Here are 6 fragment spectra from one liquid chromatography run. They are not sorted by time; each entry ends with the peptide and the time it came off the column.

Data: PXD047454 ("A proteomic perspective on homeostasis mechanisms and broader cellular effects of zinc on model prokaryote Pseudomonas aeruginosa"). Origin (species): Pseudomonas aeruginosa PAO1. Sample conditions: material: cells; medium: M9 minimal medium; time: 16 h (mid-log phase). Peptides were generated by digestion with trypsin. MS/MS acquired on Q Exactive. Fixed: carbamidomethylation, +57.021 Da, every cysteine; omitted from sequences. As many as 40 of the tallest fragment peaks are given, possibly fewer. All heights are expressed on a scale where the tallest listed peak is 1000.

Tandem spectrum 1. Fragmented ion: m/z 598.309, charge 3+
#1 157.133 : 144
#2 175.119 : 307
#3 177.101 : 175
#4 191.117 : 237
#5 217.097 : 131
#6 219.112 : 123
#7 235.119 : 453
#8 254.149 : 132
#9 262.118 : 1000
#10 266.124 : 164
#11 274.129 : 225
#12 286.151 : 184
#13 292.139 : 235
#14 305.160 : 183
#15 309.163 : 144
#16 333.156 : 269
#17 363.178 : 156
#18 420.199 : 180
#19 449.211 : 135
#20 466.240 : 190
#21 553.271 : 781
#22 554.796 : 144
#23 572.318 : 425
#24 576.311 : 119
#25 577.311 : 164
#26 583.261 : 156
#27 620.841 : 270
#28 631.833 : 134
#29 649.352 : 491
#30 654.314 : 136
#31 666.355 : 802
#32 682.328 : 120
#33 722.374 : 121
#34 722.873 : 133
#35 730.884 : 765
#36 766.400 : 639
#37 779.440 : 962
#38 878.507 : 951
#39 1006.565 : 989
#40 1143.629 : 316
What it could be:
#1 GGFAYGPHQVLLSYQR, 99%
Peak labels: 175.119 -> y(1), 466.240 -> y(3), 553.271 -> y(4), 666.355 -> y(5), 779.440 -> y(6), 878.507 -> y(7), 1006.565 -> y(8), 1143.629 -> y(9), 572.318 -> y(9)++, 620.841 -> y(10)++, 649.352 -> y(11)++, 730.884 -> y(12)++, 766.400 -> y(13)++, 262.118 -> b(3), 333.156 -> b(4), 286.151 -> y(2)-NH3, 449.211 -> y(3)-NH3, 722.374 -> y(12)-NH3++, 305.160 -> a(4), 191.117 -> int. FA-CO, 219.112 -> int. FA, 235.119 -> int. PH, 266.124 -> int. HQ, 292.139 -> int. GPH, 363.178 -> int. PHQ, 420.199 -> int. GPHQ, 722.873 -> y(12)-NH3++ iso1
Recorded at 123.6 min

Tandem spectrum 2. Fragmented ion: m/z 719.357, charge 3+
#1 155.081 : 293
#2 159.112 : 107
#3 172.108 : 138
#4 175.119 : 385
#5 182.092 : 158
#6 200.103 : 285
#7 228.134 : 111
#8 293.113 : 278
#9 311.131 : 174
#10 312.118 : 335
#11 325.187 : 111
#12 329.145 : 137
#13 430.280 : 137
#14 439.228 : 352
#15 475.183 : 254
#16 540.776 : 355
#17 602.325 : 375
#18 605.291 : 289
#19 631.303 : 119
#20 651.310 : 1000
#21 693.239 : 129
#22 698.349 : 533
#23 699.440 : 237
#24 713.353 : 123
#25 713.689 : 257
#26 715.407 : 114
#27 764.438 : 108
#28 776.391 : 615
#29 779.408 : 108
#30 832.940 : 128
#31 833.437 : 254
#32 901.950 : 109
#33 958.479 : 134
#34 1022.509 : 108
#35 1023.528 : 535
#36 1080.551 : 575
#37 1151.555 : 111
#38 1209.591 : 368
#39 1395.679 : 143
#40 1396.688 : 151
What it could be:
#1 QAEYIGVSVEGPFKPDTYR, 99%
Peak labels: 175.119 -> y(1), 439.228 -> y(3), 651.310 -> y(5), 779.408 -> y(6), 1023.528 -> y(8), 1080.551 -> y(9), 540.776 -> y(9)++, 1209.591 -> y(10), 1395.679 -> y(12), 698.349 -> y(12)++, 776.391 -> y(14)++, 832.940 -> y(15)++, 200.103 -> b(2), 329.145 -> b(3), 605.291 -> b(5), 182.092 -> b(2)-H2O, 311.131 -> b(3)-H2O, 312.118 -> b(3)-NH3, 475.183 -> b(4)-NH3, 172.108 -> a(2), 713.353 -> precursor-H2O+++, 713.689 -> precursor-NH3+++, 155.081 -> int. GP, 293.113 -> int. EY, 833.437 -> y(15)++ iso1, 1396.688 -> y(12) iso1
Recorded at 130.5 min

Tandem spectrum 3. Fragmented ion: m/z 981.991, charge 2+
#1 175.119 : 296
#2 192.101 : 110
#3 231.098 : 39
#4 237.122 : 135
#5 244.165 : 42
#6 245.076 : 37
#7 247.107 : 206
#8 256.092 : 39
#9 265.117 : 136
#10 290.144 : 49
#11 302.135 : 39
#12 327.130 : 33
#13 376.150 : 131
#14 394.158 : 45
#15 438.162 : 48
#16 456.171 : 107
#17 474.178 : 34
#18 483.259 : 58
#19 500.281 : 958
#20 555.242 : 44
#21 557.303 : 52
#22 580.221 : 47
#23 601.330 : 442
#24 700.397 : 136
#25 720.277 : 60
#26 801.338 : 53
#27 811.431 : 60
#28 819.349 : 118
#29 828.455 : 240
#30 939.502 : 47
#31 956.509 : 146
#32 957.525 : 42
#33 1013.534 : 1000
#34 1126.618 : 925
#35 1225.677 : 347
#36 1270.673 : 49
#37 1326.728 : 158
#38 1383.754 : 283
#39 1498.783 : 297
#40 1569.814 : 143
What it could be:
#1 YTEADGTVLGQQVTPLDR, 99%
Peak labels: 175.119 -> y(1), 290.144 -> y(2), 500.281 -> y(4), 601.330 -> y(5), 700.397 -> y(6), 828.455 -> y(7), 956.509 -> y(8), 1013.534 -> y(9), 1126.618 -> y(10), 1225.677 -> y(11), 1326.728 -> y(12), 1383.754 -> y(13), 1498.783 -> y(14), 1569.814 -> y(15), 265.117 -> b(2), 394.158 -> b(3), 580.221 -> b(5), 483.259 -> y(4)-NH3, 811.431 -> y(7)-NH3, 247.107 -> b(2)-H2O, 376.150 -> b(3)-H2O, 720.277 -> b(7)-H2O, 819.349 -> b(8)-H2O, 237.122 -> a(2), 231.098 -> int. TE, 302.135 -> int. TEA
Recorded at 115.1 min

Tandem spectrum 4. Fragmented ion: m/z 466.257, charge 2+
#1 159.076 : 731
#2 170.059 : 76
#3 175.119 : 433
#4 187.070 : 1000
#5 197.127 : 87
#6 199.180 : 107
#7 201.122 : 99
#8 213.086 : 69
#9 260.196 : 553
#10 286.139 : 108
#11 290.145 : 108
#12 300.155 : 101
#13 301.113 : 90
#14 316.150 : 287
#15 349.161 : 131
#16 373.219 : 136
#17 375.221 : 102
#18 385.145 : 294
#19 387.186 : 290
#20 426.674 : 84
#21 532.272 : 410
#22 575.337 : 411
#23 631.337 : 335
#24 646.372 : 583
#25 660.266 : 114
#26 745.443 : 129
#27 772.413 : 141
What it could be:
#1 GEVASIDIK, 99%
Peak labels: 260.196 -> y(2), 375.221 -> y(3), 575.337 -> y(5), 646.372 -> y(6), 745.443 -> y(7), 373.219 -> y(7)++, 187.070 -> b(2), 286.139 -> b(3), 159.076 -> a(2), 201.122 -> int. SI, 300.155 -> int. EVA, 316.150 -> int. SID, 387.186 -> int. EVAS
Recorded at 72.9 min

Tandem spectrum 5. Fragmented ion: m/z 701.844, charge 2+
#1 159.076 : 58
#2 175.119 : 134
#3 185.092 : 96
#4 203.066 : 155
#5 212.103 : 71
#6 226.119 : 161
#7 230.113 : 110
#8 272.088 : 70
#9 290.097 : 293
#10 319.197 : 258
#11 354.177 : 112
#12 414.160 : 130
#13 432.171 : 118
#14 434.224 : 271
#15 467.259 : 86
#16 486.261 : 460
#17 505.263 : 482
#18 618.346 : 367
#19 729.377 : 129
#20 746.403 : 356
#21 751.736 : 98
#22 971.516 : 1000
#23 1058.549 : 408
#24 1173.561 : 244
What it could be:
#1 AASDSPQQLADTAK, 99%
Peak labels: 319.197 -> y(3), 434.224 -> y(4), 505.263 -> y(5), 618.346 -> y(6), 746.403 -> y(7), 971.516 -> y(9), 486.261 -> y(9)++, 1058.549 -> y(10), 230.113 -> b(3), 432.171 -> b(5), 729.377 -> y(7)-NH3, 212.103 -> b(3)-H2O, 414.160 -> b(5)-H2O, 159.076 -> int. AS, 185.092 -> int. SP, 203.066 -> int. SD, 226.119 -> int. PQ, 272.088 -> int. SDS-H2O, 290.097 -> int. SDS, 354.177 -> int. PQQ, 467.259 -> int. PQQL
Recorded at 57.5 min

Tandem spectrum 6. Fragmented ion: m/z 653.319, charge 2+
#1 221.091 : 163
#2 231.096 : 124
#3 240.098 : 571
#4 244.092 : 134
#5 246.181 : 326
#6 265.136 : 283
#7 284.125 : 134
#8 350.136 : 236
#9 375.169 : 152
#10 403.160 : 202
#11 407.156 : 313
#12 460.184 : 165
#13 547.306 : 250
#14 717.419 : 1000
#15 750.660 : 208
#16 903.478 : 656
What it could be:
#1 (pyro)-QQYGEGIATEVK, 99%
Peak labels: 246.181 -> y(2), 547.306 -> y(5), 717.419 -> y(7), 903.478 -> y(9), 240.098 -> b(2), 403.160 -> b(3), 460.184 -> b(4), 375.169 -> a(3), 221.091 -> int. YG, 231.096 -> int. TE, 244.092 -> int. GEG, 350.136 -> int. YGE, 407.156 -> int. YGEG
Recorded at 95.1 min